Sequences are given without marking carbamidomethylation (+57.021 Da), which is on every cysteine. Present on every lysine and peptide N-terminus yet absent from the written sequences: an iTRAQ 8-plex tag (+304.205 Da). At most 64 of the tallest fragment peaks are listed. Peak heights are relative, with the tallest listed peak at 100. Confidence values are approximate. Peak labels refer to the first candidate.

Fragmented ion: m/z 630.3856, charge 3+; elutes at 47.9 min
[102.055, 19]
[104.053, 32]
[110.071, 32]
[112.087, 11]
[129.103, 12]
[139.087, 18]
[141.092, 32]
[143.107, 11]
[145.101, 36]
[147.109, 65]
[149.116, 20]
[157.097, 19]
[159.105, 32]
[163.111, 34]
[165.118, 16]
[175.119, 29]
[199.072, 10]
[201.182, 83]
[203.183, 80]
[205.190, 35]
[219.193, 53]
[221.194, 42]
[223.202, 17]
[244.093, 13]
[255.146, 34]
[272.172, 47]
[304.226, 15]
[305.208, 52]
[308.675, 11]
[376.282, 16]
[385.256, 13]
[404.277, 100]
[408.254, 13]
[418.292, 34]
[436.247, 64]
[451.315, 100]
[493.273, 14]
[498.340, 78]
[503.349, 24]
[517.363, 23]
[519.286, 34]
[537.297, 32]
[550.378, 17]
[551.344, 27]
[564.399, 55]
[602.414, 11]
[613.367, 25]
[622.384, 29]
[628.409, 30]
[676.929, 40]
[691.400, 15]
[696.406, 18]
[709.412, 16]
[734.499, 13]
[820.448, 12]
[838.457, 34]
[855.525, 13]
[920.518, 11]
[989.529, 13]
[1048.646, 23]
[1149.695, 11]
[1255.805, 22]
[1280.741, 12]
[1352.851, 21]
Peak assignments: 104.053 = imm. M; 112.087 = imm. R-NH3; 175.119 = y1; 255.146 = y2-NH3; 272.172 = y2; 385.256 = y3; 408.254 = a1; 436.247 = b1; 498.340 = y4; 519.286 = b2-H2O; 537.297 = b2; 613.367 = y5; 628.409 = y8^2; 676.929 = y9^2; 696.406 = b7^2; 855.525 = internal PPIKD; 1255.805 = y8; 1352.851 = y9
Rank 1: MTPPIKDLLPR [99%]
Modifications: only the fixed ones
Calculated monoisotopic mass: 1888.1429 Da
Error: -4.2 ppm
Explained intensity: 29%
Residues whose order the peaks leave open: P4-K6

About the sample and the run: Material from Capra hircus was analysed. Sample details: strain: Anhui white goat; material: ovary; itraq mix: prepubertal and pubertal ovaries. The protease used was trypsin. Instrument for these spectra: Q Exactive HF.